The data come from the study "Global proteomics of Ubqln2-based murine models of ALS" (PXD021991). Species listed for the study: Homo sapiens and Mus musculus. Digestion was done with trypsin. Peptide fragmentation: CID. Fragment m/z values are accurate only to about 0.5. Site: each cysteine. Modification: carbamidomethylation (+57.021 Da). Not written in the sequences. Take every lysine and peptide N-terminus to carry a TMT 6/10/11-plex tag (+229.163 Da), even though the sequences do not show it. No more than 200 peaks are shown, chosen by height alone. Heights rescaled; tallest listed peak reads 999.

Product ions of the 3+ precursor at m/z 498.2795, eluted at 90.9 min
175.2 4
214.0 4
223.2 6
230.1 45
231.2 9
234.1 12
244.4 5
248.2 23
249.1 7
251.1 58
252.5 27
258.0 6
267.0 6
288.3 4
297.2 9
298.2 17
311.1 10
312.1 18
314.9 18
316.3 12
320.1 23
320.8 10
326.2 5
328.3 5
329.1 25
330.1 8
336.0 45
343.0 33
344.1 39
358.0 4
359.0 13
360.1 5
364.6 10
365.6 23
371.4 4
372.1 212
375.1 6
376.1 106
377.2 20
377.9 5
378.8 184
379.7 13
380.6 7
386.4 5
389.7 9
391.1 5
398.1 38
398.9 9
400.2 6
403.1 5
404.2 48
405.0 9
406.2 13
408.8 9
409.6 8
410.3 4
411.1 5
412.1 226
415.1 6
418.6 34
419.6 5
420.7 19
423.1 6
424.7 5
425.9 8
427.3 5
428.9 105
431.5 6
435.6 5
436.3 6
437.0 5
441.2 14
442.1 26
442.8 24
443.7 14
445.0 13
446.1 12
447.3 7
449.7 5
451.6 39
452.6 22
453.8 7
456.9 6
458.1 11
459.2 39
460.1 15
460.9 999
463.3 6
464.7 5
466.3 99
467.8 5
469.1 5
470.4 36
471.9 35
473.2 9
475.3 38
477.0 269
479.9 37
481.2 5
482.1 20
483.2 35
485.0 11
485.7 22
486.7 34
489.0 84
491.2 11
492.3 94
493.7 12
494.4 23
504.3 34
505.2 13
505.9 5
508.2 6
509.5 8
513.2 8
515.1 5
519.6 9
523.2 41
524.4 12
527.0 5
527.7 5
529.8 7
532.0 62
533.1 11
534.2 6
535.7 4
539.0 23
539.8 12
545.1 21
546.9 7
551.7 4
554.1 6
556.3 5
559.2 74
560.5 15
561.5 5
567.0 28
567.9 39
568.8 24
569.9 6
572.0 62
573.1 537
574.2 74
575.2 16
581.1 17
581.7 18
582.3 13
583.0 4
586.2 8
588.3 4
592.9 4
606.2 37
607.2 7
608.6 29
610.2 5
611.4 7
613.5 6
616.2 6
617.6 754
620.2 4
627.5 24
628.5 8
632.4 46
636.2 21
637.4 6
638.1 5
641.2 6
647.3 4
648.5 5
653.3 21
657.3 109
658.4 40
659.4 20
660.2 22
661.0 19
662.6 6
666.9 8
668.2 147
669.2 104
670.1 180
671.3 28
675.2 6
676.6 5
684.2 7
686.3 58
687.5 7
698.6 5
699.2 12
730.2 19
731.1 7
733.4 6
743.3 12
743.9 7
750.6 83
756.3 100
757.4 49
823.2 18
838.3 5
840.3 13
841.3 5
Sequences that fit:
1. EVDLHFM(ox)K: 95%
Monoisotopic mass: 1491.8161 Da
Mass error: +0.4 ppm
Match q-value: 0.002
Labelled peaks:
376.1 y1 +K
523.2 y2 +M(ox)
670.1 y3 +F
460.9 y5^2 +LH
378.8 y7^3 +VD
573.1 b3 +EVD
686.3 b4 +L
412.1 b5^2 +H
668.2 b4-H2O
492.3 p-H2O^3
377.2 y1+i
524.4 y2+i
574.2 b3+i
671.3 y3+i
687.5 b4+i